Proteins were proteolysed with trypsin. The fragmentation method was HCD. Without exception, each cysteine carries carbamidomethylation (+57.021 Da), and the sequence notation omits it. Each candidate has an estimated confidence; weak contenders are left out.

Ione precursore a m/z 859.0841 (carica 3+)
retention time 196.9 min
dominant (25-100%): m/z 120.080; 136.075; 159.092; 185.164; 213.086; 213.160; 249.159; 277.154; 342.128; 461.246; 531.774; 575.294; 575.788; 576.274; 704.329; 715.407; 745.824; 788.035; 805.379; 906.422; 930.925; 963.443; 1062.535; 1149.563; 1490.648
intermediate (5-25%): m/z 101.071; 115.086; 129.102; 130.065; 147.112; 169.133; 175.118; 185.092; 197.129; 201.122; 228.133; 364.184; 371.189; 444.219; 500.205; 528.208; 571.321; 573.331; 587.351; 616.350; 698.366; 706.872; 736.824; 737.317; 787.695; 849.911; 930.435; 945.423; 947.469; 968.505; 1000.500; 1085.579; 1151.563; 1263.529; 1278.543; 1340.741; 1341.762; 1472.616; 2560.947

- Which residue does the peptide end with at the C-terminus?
  R, that is, arginine.

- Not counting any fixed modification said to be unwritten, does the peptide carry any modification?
  None.

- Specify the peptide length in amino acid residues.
  It contains 23 residues.

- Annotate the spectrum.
  175.118 = y1 +R | 461.246 = y4 +GQT | 576.274 = y5 +D | 704.329 = y6 +Q | 805.379 = y7 +T | 906.422 = y8 +T | 963.443 = y9 +G | 1490.648 = y13 | 745.824 = y13++ | 930.925 = y17++ | 213.160 = b2 +VI | 587.351 = b5 +VQF | 715.407 = b6 +Q | 1085.579 = b10 | 444.219 = y4-NH3 | 945.423 = y9-H2O | 1472.616 = y13-H2O | 736.824 = y13-H2O++ | 737.317 = y13-NH3++ | 968.505 = b9-H2O | 185.164 = a2 | 169.133 = int VP-CO | 185.092 = int PS | 197.129 = int VP | 213.086 = int PD | 228.133 = int VQ | 342.128 = int PDE | 371.189 = int PSSV | 528.208 = int PDEW | 101.071 = Q immonium | 120.080 = F immonium | 159.092 = W immonium

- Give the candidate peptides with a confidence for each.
  VIVQFQPSSVPDEWGTTQDGQTR, confident, 99%